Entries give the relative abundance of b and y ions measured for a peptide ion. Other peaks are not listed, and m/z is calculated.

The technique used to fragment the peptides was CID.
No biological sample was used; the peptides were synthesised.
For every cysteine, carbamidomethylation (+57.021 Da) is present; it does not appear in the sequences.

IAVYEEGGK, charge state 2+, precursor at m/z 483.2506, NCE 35
147.1128,0.2 [y1]
185.1284,32.2 [b2]
204.1343,0.3 [y2]
261.1557,2.0 [y3]
284.1969,12.1 [b3]
390.1983,3.7 [y4]
391.1900,16.2 [y7++]
426.7085,0.4 [y8++]
447.2602,3.0 [b4]
519.2409,11.5 [y5]
576.3028,1.8 [b5]
682.3043,52.5 [y6]
705.3454,1.2 [b6]
762.3668,0.4 [b7]
781.3727,100.0 [y7]
819.3883,0.5 [b8]
852.4098,14.9 [y8]

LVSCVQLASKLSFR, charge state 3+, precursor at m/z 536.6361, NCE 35
161.5973,0.2 [y2++]
175.1190,2.5 [y1]
205.1133,0.4 [y3++]
213.1598,100.0 [b2]
300.1918,8.0 [b3]
322.1874,7.5 [y2]
369.2189,14.1 [y6++]
404.7374,16.2 [y7++]
409.2194,21.0 [y3]
460.2224,37.4 [b4]
461.2794,13.9 [y8++]
522.3035,23.8 [y4]
525.3087,63.3 [y9++]
543.8024,6.3 [b10++]
559.2908,6.8 [b5]
574.8430,34.0 [y10++]
600.3445,4.3 [b11++]
643.8605,9.1 [b12++]
650.3984,4.4 [y5]
654.8583,60.4 [y11++]
687.3494,7.2 [b6]
717.3947,3.0 [b13++]
737.4304,6.3 [y6]
747.9085,78.1 [y13++]
800.4335,4.2 [b7]
808.4676,2.8 [y7]
871.4706,4.9 [b8]
921.5516,1.6 [y8]
958.5026,2.3 [b9]
1049.6102,1.1 [y9]
1086.5975,1.1 [b10]
1148.6786,0.6 [y10]

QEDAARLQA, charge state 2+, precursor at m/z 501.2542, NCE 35
218.1135,23.2 [y2]
258.1085,21.1 [b2]
315.1901,2.4 [y6++]
331.1976,30.8 [y3]
336.1590,1.9 [b6++]
372.7036,9.4 [y7++]
373.1354,9.3 [b3]
392.7010,36.9 [b7++]
437.2249,2.5 [y8++]
444.1725,7.8 [b4]
456.7303,100.0 [b8++]
487.2987,73.7 [y4]
515.2096,4.1 [b5]
558.3358,61.2 [y5]
629.3729,21.8 [y6]
671.3107,14.4 [b6]
744.3999,49.4 [y7]
784.3948,64.0 [b7]
873.4424,22.4 [y8]
912.4534,2.2 [b8]

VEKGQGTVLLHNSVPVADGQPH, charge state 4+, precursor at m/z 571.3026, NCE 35
229.1183,0.1 [b2]
253.1295,1.6 [y2]
277.1219,0.4 [y5++]
300.1610,0.1 [b6++]
312.6404,2.6 [y6++]
350.6848,0.1 [b7++]
357.2133,0.1 [b3]
362.1747,0.1 [y7++]
381.1881,0.2 [y3]
388.2242,0.1 [b11+++]
400.2191,0.3 [b8++]
410.7010,41.7 [y8++]
414.2347,0.1 [b4]
426.2385,0.1 [b12+++]
438.2096,4.2 [y4]
455.2491,4.8 [b13+++]
456.7611,0.5 [b9++]
457.5652,0.3 [y13+++]
460.2352,0.2 [y9++]
488.2719,6.1 [b14+++]
495.2599,0.1 [y14+++]
503.7513,0.1 [y10++]
513.3031,0.1 [b10++]
520.6229,4.8 [b15+++]
528.2827,0.1 [y15+++]
542.2933,0.3 [b5]
553.2365,10.9 [y5]
553.6457,10.9 [b16+++]
577.3247,0.6 [b17+++]
615.6670,0.7 [b18+++]
623.6586,0.2 [y18+++]
624.2736,14.1 [y6]
629.3022,0.1 [y12++]
634.6742,1.3 [b19+++]
638.8541,0.3 [b12++]
642.6658,0.1 [y19+++]
682.3701,9.1 [b13++]
685.3641,0.4 [y20+++]
685.8442,0.4 [y13++]
700.3624,0.2 [b7]
709.7113,0.2 [b21+++]
723.3420,11.3 [y7]
728.3783,0.1 [y21+++]
731.9042,100.0 [b14++]
742.3862,0.5 [y14++]
780.4307,0.4 [b15++]
791.9205,0.1 [y15++]
799.4308,0.1 [b8]
820.3948,10.9 [y8]
829.9648,12.5 [b16++]
842.4443,0.1 [y16++]
865.4834,0.7 [b17++]
912.5149,0.1 [b9]
919.4632,0.1 [y9]
922.9969,0.2 [b18++]
951.5076,0.1 [b19++]
1006.4952,0.1 [y10]
1015.5369,0.1 [b20++]
1025.5990,0.1 [b10]
1120.5382,0.1 [y11]
1162.6578,0.1 [b11]
1276.7008,0.1 [b12]